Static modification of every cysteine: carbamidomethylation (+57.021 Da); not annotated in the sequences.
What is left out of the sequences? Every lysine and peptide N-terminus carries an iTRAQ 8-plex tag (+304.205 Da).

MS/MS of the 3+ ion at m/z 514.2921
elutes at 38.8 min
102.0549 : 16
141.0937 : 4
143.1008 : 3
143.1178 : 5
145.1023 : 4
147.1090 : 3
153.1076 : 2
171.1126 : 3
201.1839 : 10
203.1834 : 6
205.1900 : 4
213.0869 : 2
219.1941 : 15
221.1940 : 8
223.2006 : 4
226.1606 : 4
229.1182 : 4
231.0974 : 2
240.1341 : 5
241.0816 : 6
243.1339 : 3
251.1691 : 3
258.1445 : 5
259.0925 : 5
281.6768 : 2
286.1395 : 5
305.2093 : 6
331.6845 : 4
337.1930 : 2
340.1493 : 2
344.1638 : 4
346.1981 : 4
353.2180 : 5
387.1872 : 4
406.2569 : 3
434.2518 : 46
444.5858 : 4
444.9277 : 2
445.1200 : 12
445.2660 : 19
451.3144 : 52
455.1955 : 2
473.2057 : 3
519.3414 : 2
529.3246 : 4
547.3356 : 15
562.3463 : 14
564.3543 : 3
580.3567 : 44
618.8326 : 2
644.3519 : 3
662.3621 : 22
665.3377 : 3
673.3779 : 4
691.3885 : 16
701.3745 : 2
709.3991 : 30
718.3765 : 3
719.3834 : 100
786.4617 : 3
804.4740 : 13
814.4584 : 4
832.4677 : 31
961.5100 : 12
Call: EIDGLEEK
Match probability: 0.99
Mods: only the fixed ones
Elemental formula: C53[13C]14H113N15[15N]2O23
Calculated mass: 1539.8606 Da
Intensity explained: 75%
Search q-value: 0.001
Protein: Coiled-coil domain-containing protein 167 (Ccdc167, A0ABK0M027)
Annotated peaks: 102.05: E immonium; 143.12: internal-GL-CO; 171.11: internal-GL; 226.16: y1²⁺; 229.12: internal-ID; 231.10: internal-EE-CO; 241.08: internal-EE-H2O; 243.13: internal-LE; 259.09: internal-EE; 281.68: y2-H2O²⁺; 286.14: internal-IDG; 305.21: whole tag; 346.20: y3-H2O²⁺; 406.26: a1; 434.25: b1; 451.31: y1; 519.34: a2; 529.32: b2-H2O; 547.34: b2; 562.35: y2-H2O; 580.36: y2; 644.35: b3-H2O; 662.36: b3; 691.39: y3-H2O; 701.37: b4-H2O; 709.40: y3; 719.38: b4; 804.47: y4-H2O; 814.46: b5-H2O; 832.47: b5; 961.51: b6

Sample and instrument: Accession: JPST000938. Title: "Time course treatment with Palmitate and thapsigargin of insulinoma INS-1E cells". Sample source (organism): Rattus rattus. Sample conditions: material: INS-1E insulinoma cells; strain: INS-1E. Proteins were subjected to digestion with trypsin. MS2 spectra: HCD, acquired on LTQ Orbitrap Velos.